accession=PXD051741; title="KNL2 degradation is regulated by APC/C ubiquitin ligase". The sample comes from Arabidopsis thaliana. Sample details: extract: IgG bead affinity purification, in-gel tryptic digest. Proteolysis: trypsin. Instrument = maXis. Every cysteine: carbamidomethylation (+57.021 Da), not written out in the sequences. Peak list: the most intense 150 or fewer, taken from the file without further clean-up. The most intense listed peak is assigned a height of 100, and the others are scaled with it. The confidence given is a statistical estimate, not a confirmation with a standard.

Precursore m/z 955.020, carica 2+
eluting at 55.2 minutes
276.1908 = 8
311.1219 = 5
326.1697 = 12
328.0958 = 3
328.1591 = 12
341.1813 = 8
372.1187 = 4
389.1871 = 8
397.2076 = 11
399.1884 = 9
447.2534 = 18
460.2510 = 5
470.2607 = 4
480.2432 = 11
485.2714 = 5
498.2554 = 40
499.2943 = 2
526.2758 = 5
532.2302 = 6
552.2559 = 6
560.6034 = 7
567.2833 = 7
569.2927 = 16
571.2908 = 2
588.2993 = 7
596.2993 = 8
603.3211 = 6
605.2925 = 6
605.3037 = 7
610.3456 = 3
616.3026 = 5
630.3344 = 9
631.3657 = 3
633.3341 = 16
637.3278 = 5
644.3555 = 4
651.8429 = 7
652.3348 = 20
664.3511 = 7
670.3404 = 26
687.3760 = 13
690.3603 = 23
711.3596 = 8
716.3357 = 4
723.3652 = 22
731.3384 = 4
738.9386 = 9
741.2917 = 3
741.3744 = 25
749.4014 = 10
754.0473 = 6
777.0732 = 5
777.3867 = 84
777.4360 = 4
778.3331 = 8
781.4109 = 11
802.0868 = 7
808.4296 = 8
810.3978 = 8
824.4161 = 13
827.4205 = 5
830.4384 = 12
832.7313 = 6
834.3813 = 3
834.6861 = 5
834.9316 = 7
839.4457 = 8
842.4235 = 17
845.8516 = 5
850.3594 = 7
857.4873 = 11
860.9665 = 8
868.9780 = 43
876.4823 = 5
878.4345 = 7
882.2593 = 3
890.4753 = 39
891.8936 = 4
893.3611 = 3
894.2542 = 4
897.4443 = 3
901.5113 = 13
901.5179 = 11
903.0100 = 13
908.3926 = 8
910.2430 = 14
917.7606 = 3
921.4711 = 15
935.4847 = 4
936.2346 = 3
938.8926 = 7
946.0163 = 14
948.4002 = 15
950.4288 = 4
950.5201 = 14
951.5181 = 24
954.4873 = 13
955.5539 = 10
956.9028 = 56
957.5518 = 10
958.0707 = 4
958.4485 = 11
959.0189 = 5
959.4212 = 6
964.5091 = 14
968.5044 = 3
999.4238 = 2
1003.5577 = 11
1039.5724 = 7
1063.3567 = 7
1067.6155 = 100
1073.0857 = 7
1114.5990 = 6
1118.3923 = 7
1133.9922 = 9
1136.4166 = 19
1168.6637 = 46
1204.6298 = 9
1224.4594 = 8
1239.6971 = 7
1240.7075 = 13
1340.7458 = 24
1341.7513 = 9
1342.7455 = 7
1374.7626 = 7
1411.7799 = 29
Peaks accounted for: 460.2510 -> y4; 687.3760 -> y7; 857.4873 -> y9; 1067.6155 -> y11; 1168.6637 -> y12; 1239.6971 -> y13; 1340.7458 -> y14; 1411.7799 -> y15; 868.9780 -> y18^2+; 399.1884 -> b4; 498.2554 -> b5; 569.2927 -> b6; 670.3404 -> b7; 741.3744 -> b8; 842.4235 -> b9; 480.2432 -> b5-H2O; 652.3348 -> b7-H2O; 723.3652 -> b8-H2O; 824.4161 -> b9-H2O; 921.4711 -> b10-H2O; 1374.7626 -> b15-H2O; 470.2607 -> a5; 946.0163 -> prec-H2O^2+; 326.1697 -> int(PEV); 397.2076 -> int(PEVA); 1341.7513 -> y14 13C; 1342.7455 -> y14 13C2
Proposed peptide: ATPEVATATPLGLGLGGLDR
Confidence: secure
Competing matches: none
PTMs: none
Chemical formula: C83H141N23O28
Theoretical neutral mass: 1908.0316 Da
Matched intensity: 38%
Bonds covered: 10 of 19